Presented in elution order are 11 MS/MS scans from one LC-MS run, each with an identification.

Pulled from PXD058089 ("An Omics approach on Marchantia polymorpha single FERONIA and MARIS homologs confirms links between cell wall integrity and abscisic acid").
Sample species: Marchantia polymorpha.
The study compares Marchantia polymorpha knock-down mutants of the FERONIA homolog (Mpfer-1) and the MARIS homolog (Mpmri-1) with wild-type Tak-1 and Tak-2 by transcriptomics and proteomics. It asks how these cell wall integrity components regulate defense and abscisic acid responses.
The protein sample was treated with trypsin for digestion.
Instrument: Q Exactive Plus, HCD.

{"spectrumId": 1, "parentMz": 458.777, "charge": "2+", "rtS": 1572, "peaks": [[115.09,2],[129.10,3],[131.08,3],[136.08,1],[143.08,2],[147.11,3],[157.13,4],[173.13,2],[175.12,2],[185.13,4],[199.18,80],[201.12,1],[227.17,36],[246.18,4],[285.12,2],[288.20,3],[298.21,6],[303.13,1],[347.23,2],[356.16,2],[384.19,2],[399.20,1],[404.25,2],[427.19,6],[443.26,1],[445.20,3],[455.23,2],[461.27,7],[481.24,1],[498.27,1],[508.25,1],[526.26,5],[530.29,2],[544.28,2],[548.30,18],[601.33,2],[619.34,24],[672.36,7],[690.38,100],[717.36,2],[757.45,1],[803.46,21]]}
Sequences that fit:
  ILAASGGTVK [0.99]
Modifications: none; Chemical formula: C40H73N11O13; Cleavages seen: 9 of 9; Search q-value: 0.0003; Protein's organism: Marchantia polymorpha; Neutral mass: 915.539 Da
Annotation: 115.09 internal AA-CO, 129.10 y1-H2O, 143.08 internal AA, 147.11 y1, 157.13 internal LA-CO, 173.13 internal TV-CO, 185.13 internal LA, 199.18 a2, 201.12 internal TV, 227.17 b2, 246.18 y2, 298.21 b3, 303.13 internal SGGT, 347.23 y3, 404.25 y4, 443.26 y5-H2O, 461.27 y5, 530.29 y6-H2O, 548.30 y6, 601.33 y7-H2O, 619.34 y7, 672.36 y8-H2O, 690.38 y8, 803.46 y9

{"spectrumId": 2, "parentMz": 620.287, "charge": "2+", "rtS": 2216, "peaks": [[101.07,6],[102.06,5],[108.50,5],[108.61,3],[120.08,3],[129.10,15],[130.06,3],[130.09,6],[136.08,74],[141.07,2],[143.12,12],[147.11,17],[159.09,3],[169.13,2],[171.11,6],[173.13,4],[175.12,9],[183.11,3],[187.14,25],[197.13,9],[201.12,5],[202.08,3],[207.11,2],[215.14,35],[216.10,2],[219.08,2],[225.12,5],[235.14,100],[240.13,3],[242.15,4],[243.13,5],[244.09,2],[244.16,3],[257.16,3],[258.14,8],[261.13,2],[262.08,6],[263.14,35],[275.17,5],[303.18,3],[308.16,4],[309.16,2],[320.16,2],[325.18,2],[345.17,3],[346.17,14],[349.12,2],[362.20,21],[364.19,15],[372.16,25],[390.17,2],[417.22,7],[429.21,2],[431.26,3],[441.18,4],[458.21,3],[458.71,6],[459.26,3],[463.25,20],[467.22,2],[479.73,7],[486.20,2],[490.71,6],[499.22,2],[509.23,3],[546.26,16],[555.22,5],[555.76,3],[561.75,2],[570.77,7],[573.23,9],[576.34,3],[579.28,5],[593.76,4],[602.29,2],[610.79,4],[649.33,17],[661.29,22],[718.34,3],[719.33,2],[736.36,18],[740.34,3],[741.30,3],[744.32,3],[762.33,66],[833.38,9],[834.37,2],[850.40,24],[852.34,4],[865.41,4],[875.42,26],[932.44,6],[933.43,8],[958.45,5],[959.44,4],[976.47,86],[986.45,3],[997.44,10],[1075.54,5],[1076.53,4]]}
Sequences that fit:
  ELM(ox)NSWTSQK [0.99]
Modifications: oxidation on M3; Chemical formula: C52H82N14O19S; Cleavages seen: 9 of 9; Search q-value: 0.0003; Protein's organism: Marchantia polymorpha; Neutral mass: 1238.559 Da
Annotation: 101.07 immonium Q, 102.06 a1, 129.10 y1-H2O, 130.09 y1-NH3, 147.11 y1, 159.09 immonium W, 215.14 a2, 225.12 b2-H2O, 243.13 b2, 257.16 y2-H2O, 258.14 y2-NH3, 275.17 y2, 345.17 y3-NH3, 349.12 internal M(ox)NS, 362.20 y3, 372.16 b3-H2O, 390.17 b3, 463.25 y4, 467.22 y8-CH4SO++, 486.20 b4-H2O, 490.71 y8-NH3++, 499.22 y8++, 555.76 y9++, 573.23 b5-H2O, 649.33 y5, 719.33 y6-NH3, 736.36 y6, 833.38 y7-NH3, 850.40 y7, 997.44 y8

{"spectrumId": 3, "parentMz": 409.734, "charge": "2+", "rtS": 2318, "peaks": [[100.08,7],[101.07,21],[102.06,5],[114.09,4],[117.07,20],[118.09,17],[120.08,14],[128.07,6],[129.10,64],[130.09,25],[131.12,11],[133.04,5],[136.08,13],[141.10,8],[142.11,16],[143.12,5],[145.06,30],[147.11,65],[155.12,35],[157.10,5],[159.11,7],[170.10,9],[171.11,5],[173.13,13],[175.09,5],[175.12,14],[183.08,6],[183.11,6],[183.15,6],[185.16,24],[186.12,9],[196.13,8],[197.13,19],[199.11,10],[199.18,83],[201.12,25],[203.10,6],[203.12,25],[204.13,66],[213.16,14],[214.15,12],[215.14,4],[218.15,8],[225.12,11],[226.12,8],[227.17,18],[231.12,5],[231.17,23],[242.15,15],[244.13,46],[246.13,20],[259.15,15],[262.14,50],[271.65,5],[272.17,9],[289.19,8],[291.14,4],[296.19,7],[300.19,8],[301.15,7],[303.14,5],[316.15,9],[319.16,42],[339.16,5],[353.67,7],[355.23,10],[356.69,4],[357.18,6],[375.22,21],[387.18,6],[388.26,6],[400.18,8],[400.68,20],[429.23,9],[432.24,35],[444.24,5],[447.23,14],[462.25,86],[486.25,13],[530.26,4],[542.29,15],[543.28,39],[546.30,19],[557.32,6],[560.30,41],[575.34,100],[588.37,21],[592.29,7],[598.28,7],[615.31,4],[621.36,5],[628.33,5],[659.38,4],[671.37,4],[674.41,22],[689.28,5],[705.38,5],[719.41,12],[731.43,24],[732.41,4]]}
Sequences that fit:
  SGVISLDK [0.99]
Modifications: none; Chemical formula: C35H63N9O13; Cleavages seen: 7 of 7; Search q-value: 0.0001; Neutral mass: 817.453 Da
Annotation: 117.07 a2, 129.10 y1-H2O, 130.09 y1-NH3, 145.06 b2, 147.11 y1, 226.12 b3-H2O, 244.13 b3, 262.14 y2, 300.19 internal VIS, 316.15 internal SLD, 375.22 y3, 429.23 internal ISLD, 444.24 b5, 462.25 y4, 575.34 y5, 674.41 y6, 731.43 y7

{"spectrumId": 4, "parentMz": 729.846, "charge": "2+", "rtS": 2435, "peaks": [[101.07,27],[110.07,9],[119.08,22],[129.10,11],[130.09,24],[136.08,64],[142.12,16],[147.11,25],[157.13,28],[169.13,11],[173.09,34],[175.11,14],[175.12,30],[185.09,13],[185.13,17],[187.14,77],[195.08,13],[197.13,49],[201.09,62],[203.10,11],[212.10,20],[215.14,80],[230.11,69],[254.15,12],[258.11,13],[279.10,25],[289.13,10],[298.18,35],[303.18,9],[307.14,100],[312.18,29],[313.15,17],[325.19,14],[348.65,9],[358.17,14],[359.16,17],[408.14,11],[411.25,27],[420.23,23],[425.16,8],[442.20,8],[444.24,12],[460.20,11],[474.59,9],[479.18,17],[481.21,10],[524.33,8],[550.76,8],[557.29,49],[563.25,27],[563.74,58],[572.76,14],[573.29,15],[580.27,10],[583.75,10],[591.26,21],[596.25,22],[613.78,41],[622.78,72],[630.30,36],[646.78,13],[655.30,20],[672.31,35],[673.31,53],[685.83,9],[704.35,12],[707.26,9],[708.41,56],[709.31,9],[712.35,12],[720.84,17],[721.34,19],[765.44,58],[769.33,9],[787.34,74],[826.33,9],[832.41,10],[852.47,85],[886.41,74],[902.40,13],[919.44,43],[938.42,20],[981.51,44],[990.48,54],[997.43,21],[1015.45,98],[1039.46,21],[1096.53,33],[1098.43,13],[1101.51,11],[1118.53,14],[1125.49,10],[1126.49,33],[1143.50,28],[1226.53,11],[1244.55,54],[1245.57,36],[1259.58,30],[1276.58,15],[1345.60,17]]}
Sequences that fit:
  ITTQEVDDHIC(cam)K [0.99]
Modifications: carbamidomethylation on C11; Chemical formula: C60H99N17O23S; Cleavages seen: 11 of 11; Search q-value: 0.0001; Neutral mass: 1457.677 Da
Annotation: 101.07 immonium Q, 110.07 immonium H, 129.10 y1-H2O, 130.09 y1-NH3, 147.11 y1, 175.11 internal TT-CO, 185.09 internal TT-H2O, 187.14 a2, 197.13 b2-H2O, 203.10 internal TT, 212.10 internal TQ-H2O, 215.14 b2, 230.11 internal TQ, 258.11 internal QE, 289.13 y2-H2O, 298.18 b3-H2O, 307.14 y2, 359.16 internal TQE, 420.23 y3, 444.24 b4, 460.20 internal TTQE, 481.21 internal DDHI, 557.29 y4, 563.25 y9-H2O++, 563.74 y9-NH3++, 573.29 b5, 613.78 y10-H2O++, 622.78 y10++, 672.31 y5, 673.31 y11++, 720.84 precursor-H2O++, 721.34 precursor-NH3++, 769.33 y6-H2O, 787.34 y6, 886.41 y7, 902.40 b8, 997.43 y8-H2O, 1015.45 y8, 1039.46 b9, 1125.49 y9-H2O, 1126.49 y9-NH3, 1143.50 y9, 1226.53 y10-H2O, 1244.55 y10, 1345.60 y11

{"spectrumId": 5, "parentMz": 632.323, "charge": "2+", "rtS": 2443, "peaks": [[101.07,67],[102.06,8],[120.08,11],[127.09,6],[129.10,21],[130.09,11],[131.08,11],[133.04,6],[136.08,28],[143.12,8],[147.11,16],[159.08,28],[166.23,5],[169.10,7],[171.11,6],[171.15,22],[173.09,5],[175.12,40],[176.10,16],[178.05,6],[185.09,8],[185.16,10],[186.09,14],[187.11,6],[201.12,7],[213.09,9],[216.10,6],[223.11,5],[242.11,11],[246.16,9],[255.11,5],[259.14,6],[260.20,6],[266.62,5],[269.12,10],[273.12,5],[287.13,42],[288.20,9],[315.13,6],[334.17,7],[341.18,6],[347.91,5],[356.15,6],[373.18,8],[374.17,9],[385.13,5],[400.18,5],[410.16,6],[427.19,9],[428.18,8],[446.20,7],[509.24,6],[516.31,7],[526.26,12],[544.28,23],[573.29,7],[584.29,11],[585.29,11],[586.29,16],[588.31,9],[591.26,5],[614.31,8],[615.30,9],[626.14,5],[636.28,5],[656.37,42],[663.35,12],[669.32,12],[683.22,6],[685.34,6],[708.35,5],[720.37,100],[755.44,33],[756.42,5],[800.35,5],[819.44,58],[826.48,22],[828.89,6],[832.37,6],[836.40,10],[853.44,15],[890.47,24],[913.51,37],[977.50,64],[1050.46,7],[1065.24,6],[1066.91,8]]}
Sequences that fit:
  TGQSAVGM(ox)EVLR [0.99]
Modifications: oxidation on M8; Chemical formula: C51H90N16O19S; Cleavages seen: 9 of 11; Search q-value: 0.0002; Neutral mass: 1262.631 Da
Annotation: 101.07 immonium Q, 102.06 immonium E, 131.08 a2, 159.08 b2, 175.12 y1, 259.14 a3, 269.12 b3-H2O, 273.12 internal GQS, 287.13 b3, 288.20 y2, 356.15 b4-H2O, 374.17 b4, 427.19 b5-H2O, 428.18 b5-NH3, 516.31 y4, 526.26 b6-H2O, 544.28 b6, 573.29 y11-NH3++, 656.37 y6-CH4SO, 663.35 y5, 720.37 y6, 755.44 y7-CH4SO, 819.44 y7, 826.48 y8-CH4SO, 890.47 y8, 913.51 y9-CH4SO, 977.50 y9

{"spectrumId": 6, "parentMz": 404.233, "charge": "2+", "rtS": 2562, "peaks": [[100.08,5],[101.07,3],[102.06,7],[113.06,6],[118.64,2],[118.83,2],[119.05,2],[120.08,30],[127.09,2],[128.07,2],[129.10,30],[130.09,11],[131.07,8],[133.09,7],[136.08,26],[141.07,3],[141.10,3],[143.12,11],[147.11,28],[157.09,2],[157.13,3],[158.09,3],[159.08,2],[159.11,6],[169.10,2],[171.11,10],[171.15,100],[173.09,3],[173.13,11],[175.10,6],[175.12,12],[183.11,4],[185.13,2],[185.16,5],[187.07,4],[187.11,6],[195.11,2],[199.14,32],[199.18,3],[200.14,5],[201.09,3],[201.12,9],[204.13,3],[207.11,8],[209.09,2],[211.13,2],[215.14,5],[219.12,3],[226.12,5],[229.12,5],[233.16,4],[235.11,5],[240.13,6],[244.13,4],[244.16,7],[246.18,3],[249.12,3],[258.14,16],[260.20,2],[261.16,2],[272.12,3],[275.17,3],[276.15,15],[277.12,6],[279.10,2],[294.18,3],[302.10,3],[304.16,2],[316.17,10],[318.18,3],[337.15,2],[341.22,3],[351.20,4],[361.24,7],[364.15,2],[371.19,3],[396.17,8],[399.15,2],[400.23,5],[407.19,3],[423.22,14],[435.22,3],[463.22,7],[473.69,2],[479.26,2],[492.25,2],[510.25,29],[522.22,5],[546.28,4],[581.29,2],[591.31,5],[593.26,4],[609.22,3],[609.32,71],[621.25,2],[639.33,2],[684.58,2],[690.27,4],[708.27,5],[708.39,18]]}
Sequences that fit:
  VVVSFEK [0.99]
Modifications: none; Chemical formula: C38H62N8O11; Cleavages seen: 6 of 6; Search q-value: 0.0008; Protein's organism: Marchantia polymorpha; Neutral mass: 806.451 Da
Annotation: 102.06 immonium E, 120.08 immonium F, 129.10 y1-H2O, 130.09 y1-NH3, 147.11 y1, 159.11 internal VS-CO, 169.10 internal VS-H2O, 171.15 a2, 187.11 internal VS, 199.14 b2, 207.11 internal SF-CO, 235.11 internal SF, 249.12 internal FE-CO, 258.14 y2-H2O, 276.15 y2, 277.12 internal FE, 423.22 y3, 463.22 internal VSFE, 492.25 y4-H2O, 510.25 y4, 591.31 y5-H2O, 609.32 y5, 708.39 y6

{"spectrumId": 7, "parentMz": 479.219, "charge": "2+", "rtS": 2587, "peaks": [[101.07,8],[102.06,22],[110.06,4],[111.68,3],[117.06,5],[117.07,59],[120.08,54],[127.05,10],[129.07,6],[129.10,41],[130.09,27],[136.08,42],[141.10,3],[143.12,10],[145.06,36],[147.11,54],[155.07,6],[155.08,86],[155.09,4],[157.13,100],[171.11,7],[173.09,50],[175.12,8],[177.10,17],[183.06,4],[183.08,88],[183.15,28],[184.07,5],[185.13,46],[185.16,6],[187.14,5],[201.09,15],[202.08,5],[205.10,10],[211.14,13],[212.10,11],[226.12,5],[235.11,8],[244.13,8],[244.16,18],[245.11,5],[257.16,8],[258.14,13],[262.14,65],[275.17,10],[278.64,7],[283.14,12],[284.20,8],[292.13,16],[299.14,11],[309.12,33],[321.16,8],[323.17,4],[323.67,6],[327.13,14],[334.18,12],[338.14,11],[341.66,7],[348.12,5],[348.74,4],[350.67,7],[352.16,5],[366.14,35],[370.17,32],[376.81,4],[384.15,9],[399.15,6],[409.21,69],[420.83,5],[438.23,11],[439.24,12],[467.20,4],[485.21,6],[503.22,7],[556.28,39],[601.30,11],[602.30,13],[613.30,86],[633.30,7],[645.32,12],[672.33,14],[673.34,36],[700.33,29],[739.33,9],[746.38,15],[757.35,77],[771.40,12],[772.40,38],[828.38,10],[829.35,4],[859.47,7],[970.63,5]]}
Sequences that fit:
  EAGSGFFDK [0.99]
Modifications: none; Chemical formula: C43H60N10O15; Cleavages seen: 8 of 8; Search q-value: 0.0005; Protein's organism: Marchantia polymorpha; Neutral mass: 956.423 Da
Annotation: 101.07 internal AG-CO, 102.06 a1, 117.07 internal GS-CO, 120.08 immonium F, 127.05 internal GS-H2O, 129.07 internal AG, 129.10 y1-H2O, 130.09 y1-NH3, 145.06 internal GS, 147.11 y1, 173.09 a2, 177.10 internal GF-CO, 183.08 b2-H2O, 184.07 internal GSG-H2O, 201.09 b2, 202.08 internal GSG, 205.10 internal GF, 244.13 y2-H2O, 245.11 y2-NH3, 262.14 y2, 278.64 y4++, 292.13 internal SGF, 327.13 b4-H2O, 341.66 y6-H2O++, 350.67 y6++, 352.16 internal GFF, 370.17 y7-H2O++, 409.21 y3, 556.28 y4, 613.30 y5, 700.33 y6, 739.33 y7-H2O, 757.35 y7, 828.38 y8
Probable second peptide in the scan: ALVAYYQK [z=2] - 185.13 b2, 275.17 y2, 284.20 b3, 438.23 y3, 601.30 y4, 672.33 y5, 771.40 y6

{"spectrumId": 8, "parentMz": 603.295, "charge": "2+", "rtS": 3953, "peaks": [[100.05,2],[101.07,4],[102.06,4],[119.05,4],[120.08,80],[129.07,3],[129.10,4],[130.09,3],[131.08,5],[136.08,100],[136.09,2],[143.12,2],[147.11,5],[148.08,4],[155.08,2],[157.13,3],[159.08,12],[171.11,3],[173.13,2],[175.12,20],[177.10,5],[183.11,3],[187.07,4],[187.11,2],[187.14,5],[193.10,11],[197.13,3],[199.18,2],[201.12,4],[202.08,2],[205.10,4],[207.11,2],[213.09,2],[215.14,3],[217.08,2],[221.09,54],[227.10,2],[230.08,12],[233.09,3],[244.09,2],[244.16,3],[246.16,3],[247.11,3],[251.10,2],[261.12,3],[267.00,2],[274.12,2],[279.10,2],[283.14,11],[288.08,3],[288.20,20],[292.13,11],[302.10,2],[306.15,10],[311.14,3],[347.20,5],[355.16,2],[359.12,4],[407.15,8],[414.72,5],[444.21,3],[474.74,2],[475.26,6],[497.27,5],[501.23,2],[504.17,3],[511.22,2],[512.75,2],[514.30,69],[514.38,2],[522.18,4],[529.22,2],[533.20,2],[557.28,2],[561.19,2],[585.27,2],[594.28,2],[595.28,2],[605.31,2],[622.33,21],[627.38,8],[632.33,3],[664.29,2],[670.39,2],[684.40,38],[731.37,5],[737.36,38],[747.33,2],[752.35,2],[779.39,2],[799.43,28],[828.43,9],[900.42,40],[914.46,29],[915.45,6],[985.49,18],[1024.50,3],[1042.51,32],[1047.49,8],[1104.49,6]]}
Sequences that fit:
  YGADDGLPELR [0.99]
Modifications: none; Chemical formula: C52H80N14O19; Cleavages seen: 9 of 10; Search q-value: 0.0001; Protein's organism: Marchantia polymorpha; Neutral mass: 1204.575 Da
Annotation: 101.07 internal GA-CO, 102.06 immonium E, 129.07 internal GA, 136.08 immonium Y, 143.12 internal GL-CO, 159.08 internal AD-CO, 171.11 internal GL, 175.12 y1, 187.07 internal AD, 193.10 a2, 221.09 b2, 227.10 internal PE, 244.09 internal GAD, 274.12 b3-H2O, 288.08 internal DDG, 288.20 y2, 292.13 b3, 302.10 internal ADD, 359.12 internal GADD, 407.15 b4, 497.27 y4-NH3, 504.17 b5-H2O, 512.75 y10-H2O++, 514.30 y4, 522.18 b5, 561.19 b6-H2O, 627.38 y5, 684.40 y6, 799.43 y7, 914.46 y8, 985.49 y9, 1024.50 y10-H2O, 1042.51 y10

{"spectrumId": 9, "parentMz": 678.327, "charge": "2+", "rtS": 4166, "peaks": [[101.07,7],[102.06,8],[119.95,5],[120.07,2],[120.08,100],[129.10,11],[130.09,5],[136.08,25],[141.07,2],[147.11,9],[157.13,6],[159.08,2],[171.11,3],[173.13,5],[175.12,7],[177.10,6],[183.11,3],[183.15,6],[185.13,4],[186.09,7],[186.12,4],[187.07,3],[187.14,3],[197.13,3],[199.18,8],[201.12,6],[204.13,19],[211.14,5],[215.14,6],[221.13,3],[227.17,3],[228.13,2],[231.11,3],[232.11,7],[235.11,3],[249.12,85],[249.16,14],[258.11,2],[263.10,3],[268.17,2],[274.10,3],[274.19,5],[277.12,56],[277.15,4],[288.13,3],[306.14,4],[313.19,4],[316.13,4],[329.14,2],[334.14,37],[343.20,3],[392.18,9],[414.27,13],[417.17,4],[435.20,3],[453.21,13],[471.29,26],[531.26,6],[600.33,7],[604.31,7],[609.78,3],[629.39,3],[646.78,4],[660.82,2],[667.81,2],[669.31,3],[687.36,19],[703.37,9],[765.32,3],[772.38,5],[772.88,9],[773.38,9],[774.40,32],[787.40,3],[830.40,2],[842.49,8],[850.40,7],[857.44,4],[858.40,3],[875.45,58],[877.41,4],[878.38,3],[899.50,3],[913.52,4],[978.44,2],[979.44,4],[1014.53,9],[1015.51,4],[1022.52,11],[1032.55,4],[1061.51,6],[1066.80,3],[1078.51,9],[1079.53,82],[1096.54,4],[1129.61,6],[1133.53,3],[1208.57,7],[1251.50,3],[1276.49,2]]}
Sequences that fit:
  FEGFTSSEGPLGK [0.99]
Modifications: none; Chemical formula: C61H90N14O21; Cleavages seen: 11 of 12; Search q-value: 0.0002; Neutral mass: 1354.639 Da
Annotation: 102.06 immonium E, 120.08 immonium F, 129.10 y1-H2O, 130.09 y1-NH3, 147.11 y1, 159.08 internal EG-CO, 171.11 internal LG, 183.15 internal PL-CO, 186.12 y2-H2O, 187.07 internal EG, 204.13 y2, 211.14 internal PL, 249.12 a2, 274.10 internal SEG, 277.12 b2, 306.14 a3, 316.13 b3-H2O, 334.14 b3, 414.27 y4, 471.29 y5, 531.26 y11-H2O++, 600.33 y6, 687.36 y7, 774.40 y8, 857.44 y9-H2O, 875.45 y9, 1022.52 y10, 1061.51 y11-H2O, 1079.53 y11, 1208.57 y12

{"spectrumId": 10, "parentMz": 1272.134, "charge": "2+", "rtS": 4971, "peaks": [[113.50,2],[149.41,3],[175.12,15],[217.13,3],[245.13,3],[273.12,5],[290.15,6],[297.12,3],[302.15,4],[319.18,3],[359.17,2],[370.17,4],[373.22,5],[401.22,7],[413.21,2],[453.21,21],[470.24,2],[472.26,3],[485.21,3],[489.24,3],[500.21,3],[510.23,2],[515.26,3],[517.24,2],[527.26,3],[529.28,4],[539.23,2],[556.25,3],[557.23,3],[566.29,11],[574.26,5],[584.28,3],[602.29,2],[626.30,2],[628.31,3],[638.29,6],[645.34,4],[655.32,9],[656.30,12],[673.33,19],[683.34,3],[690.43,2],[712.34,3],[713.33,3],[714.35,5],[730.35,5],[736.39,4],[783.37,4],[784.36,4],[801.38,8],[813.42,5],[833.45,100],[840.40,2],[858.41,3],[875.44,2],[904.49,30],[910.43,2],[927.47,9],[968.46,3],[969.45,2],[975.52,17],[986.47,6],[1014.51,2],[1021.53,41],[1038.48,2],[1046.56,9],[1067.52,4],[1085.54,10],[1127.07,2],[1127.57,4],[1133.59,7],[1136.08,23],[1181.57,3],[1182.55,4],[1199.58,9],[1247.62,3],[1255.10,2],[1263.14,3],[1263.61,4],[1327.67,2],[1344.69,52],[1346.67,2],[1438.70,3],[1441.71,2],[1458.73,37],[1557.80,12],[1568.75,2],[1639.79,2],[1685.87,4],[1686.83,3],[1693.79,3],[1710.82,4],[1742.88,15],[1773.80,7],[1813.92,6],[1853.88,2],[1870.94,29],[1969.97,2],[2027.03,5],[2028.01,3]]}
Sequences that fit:
  ASNPFGVGAGQVNPNSAAAPGLIYDR [0.99]
Modifications: none; Chemical formula: C111H171N33O36; Cleavages seen: 21 of 25; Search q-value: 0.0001; Protein's organism: Marchantia polymorpha; Neutral mass: 2542.253 Da
Annotation: 175.12 y1, 217.13 internal PF-CO, 245.13 internal PF, 273.12 b3, 290.15 y2, 302.15 internal PFG, 359.17 internal NPF, 370.17 b4, 401.22 internal PFGV, 453.21 y3, 489.24 a5, 500.21 b5-NH3, 517.24 b5, 556.25 b6-H2O, 557.23 b6-NH3, 566.29 y4, 574.26 b6, 645.34 a7, 655.32 b7-H2O, 656.30 b7-NH3, 673.33 b7, 712.34 b8-H2O, 730.35 b8, 736.39 y6, 783.37 b9-H2O, 784.36 b9-NH3, 801.38 b9, 833.45 y7, 840.40 b10-H2O, 858.41 b10, 904.49 y8, 927.47 y19-NH3++, 968.46 b11-H2O, 969.45 b11-NH3, 975.52 y9, 986.47 b11, 1046.56 y10, 1067.52 b12-H2O, 1085.54 b12, 1127.07 y23-H2O++, 1127.57 y23-NH3++, 1133.59 y11, 1136.08 y23++, 1181.57 b13-H2O, 1182.55 b13-NH3, 1199.58 b13, 1263.14 precursor-H2O++, 1263.61 precursor-NH3++, 1327.67 y13-NH3, 1344.69 y13, 1441.71 y14-NH3, 1458.73 y14, 1557.80 y15, 1568.75 b17, 1639.79 b18, 1685.87 y16, 1693.79 b19-NH3, 1710.82 b19, 1742.88 y17, 1813.92 y18, 1870.94 y19, 2027.03 y21

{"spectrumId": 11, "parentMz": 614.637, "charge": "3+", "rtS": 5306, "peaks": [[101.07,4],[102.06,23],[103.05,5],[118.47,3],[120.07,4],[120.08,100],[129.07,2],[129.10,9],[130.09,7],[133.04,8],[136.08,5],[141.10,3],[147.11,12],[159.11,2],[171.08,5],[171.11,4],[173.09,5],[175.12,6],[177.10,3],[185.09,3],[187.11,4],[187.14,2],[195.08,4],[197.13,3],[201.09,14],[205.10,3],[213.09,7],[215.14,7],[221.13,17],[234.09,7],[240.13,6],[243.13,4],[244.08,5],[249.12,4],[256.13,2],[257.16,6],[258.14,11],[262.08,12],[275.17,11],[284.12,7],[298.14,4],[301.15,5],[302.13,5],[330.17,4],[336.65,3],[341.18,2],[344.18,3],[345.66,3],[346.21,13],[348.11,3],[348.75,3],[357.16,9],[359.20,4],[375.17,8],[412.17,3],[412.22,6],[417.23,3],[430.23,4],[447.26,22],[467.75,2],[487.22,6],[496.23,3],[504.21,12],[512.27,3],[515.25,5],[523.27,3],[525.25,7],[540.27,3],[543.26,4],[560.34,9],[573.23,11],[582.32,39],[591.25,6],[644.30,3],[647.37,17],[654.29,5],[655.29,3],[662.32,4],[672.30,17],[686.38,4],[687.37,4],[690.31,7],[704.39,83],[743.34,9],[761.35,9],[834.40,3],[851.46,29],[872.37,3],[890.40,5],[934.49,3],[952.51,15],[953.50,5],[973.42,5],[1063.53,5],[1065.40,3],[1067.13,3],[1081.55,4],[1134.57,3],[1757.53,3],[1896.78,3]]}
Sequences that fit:
  C(cam)TLESVAETFGSLTAQK [0.99]
Modifications: carbamidomethylation on C1; Chemical formula: C78H128N20O29S; Cleavages seen: 15 of 16; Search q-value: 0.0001; Protein's organism: Marchantia polymorpha; Neutral mass: 1840.889 Da
Annotation: 101.07 immonium Q, 102.06 immonium E, 120.08 immonium F, 129.10 y1-H2O, 130.09 y1-NH3, 133.04 a1, 147.11 y1, 159.11 internal SV-CO, 171.11 internal VA, 173.09 internal TA, 177.10 internal FG-CO, 187.11 internal SV, 187.14 internal TL-CO, 197.13 internal TL-H2O, 201.09 internal AE, 205.10 internal FG, 215.14 internal TL, 221.13 internal TF-CO, 234.09 a2, 243.13 internal LE, 244.08 b2-H2O, 249.12 internal TF, 257.16 y2-H2O, 258.14 y2-NH3, 262.08 b2, 275.17 y2, 284.12 internal AET-H2O, 301.15 internal TAQ, 302.13 internal AET, 330.17 internal LES, 344.18 y7-NH3++, 346.21 y3, 357.16 b3-H2O, 375.17 b3, 417.23 y8-H2O++, 430.23 y4-NH3, 447.26 y4, 467.75 y9-H2O++, 504.21 b4, 560.34 y5, 573.23 b5-H2O, 591.25 b5, 647.37 y6, 662.32 a6, 672.30 b6-H2O, 686.38 y7-H2O, 687.37 y7-NH3, 690.31 b6, 704.39 y7, 743.34 b7-H2O, 761.35 b7, 851.46 y8, 872.37 b8-H2O, 890.40 b8, 934.49 y9-H2O, 952.51 y9, 973.42 b9-H2O, 1063.53 y10-H2O, 1081.55 y10, 1134.57 y11-H2O